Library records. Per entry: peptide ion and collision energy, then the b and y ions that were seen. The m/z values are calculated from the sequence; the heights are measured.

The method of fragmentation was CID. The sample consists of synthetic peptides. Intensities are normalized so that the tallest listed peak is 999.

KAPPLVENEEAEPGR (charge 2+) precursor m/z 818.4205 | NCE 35
(329.193, 50) [y3] (529.273, 20) [y5] (658.315, 10) [y6] (670.328, 80) [y12^2] (718.854, 999) [y13^2] (754.373, 60) [y14^2] (787.358, 20) [y7] (901.401, 20) [y8]
(1030.444, 30) [y9] (1129.512, 20) [y10] (1307.648, 30) [b12] (1339.649, 30) [y12] (1436.702, 10) [y13]

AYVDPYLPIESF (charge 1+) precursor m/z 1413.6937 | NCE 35
(546.256, 10) [b5] (592.298, 589) [y5] (705.382, 180) [y6] (709.319, 30) [b6] (822.403, 999) [b7] (919.456, 40) [b8] (965.498, 500) [y8] (1032.540, 240) [b9]
(1080.525, 170) [y9] (1161.583, 420) [b10] (1179.593, 30) [y10] (1248.615, 340) [b11]

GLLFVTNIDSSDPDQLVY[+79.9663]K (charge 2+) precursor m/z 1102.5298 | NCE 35
(390.142, 250) [y2] (431.265, 20) [b4] (489.211, 200) [y3] (530.334, 80) [b5] (602.295, 210) [y4] (616.266, 20) [y10^2] (631.381, 60) [b6] (673.779, 10) [y11^2]
(730.354, 20) [y5] (745.424, 70) [b7] (787.343, 50) [y13^2] (837.867, 40) [y14^2] (845.380, 50) [y6] (858.508, 270) [b8] (887.401, 40) [y15^2] (942.433, 849) [y7]
(960.935, 80) [y16^2] (973.535, 210) [b9] (1017.477, 60) [y17^2] (1057.460, 490) [y8] (1060.567, 260) [b10] (1074.019, 140) [y18^2] (1144.492, 270) [y9] (1147.599, 150) [b11]
(1231.524, 509) [y10] (1262.626, 390) [b12] (1346.551, 999) [y11] (1359.679, 40) [b13] (1459.635, 190) [y12] (1474.706, 80) [b14] (1573.678, 250) [y13] (1602.765, 130) [b15]
(1674.726, 350) [y14] (1715.849, 220) [b16] (1773.794, 90) [y15] (1814.917, 250) [b17]

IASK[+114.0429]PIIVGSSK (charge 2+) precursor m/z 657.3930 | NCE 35
(234.145, 10) [y2] (272.160, 10) [b3] (321.177, 10) [y3] (378.198, 100) [y4] (400.747, 30) [y8^2] (477.267, 100) [y5] (497.308, 20) [b9^2] (514.298, 200) [b4]
(521.816, 120) [y9^2] (565.332, 699) [y10^2] (590.351, 60) [y6] (600.851, 240) [y11^2] (611.351, 10) [b5] (703.435, 20) [y7] (724.435, 30) [b6] (800.488, 999) [y8]
(837.519, 60) [b7] (936.588, 60) [b8] (1042.625, 30) [y9] (1080.641, 10) [b10] (1129.658, 60) [y10]

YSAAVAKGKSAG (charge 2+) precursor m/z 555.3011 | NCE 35
(234.108, 80) [y3] (251.103, 100) [b2] (309.682, 10) [y7^2] (322.140, 150) [b3] (359.216, 50) [y8^2] (362.203, 30) [y4] (374.703, 50) [b8^2] (393.177, 250) [b4]
(394.735, 60) [y9^2] (419.225, 330) [y5] (430.253, 839) [y10^2] (438.751, 70) [b9^2] (473.769, 340) [y11^2] (482.267, 320) [b10^2] (492.245, 180) [b5] (517.785, 300) [b11^2]
(547.320, 250) [y6] (563.282, 50) [b6] (618.357, 999) [y7] (691.377, 60) [b7] (717.425, 559) [y8] (748.399, 30) [b8] (788.462, 280) [y9] (859.500, 240) [y10]
(876.494, 330) [b9] (946.532, 60) [y11] (963.526, 40) [b10]

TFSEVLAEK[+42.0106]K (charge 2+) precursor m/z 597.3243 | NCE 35
(249.123, 210) [b2] (315.695, 10) [y5^2] (317.218, 140) [y2] (336.155, 50) [b3] (365.229, 10) [y6^2] (429.750, 50) [y7^2] (446.261, 290) [y3] (465.198, 140) [b4]
(473.266, 90) [y8^2] (517.298, 579) [y4] (524.271, 50) [b9^2] (546.800, 300) [y9^2] (564.266, 250) [b5] (630.382, 639) [y5] (677.350, 240) [b6] (729.451, 410) [y6]
(748.388, 150) [b7] (858.493, 130) [y7] (877.430, 60) [b8] (945.525, 999) [y8] (1047.536, 170) [b9]

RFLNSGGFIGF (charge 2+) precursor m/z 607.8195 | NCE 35
(223.108, 450) [y2] (304.177, 30) [b2] (336.192, 190) [y3] (417.261, 170) [b3] (440.227, 170) [b8^2] (483.260, 250) [y4] (496.769, 589) [b9^2] (525.280, 599) [b10^2]
(531.304, 160) [b4] (540.282, 50) [y5] (597.303, 50) [y6] (618.336, 60) [b5] (675.357, 70) [b6] (684.335, 70) [y7] (732.379, 120) [b7] (798.378, 60) [y8]
(879.447, 859) [b8] (911.462, 10) [y9] (992.531, 999) [b9] (1049.553, 230) [b10]

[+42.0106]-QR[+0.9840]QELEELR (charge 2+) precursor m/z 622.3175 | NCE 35
(175.119, 50) [y1] (288.203, 350) [y2] (328.162, 140) [b2] (330.190, 20) [y5^2] (349.677, 20) [b5^2] (414.198, 20) [b6^2] (417.246, 480) [y3] (456.220, 50) [b3]
(458.740, 40) [y7^2] (478.720, 40) [b7^2] (535.262, 100) [b8^2] (537.283, 999) [y8^2] (546.288, 470) [y4] (585.263, 290) [b4] (659.372, 260) [y5] (698.347, 380) [b5]
(788.415, 390) [y6] (827.389, 400) [b6] (916.473, 509) [y7] (956.432, 200) [b7] (1069.516, 739) [b8] (1073.559, 170) [y8]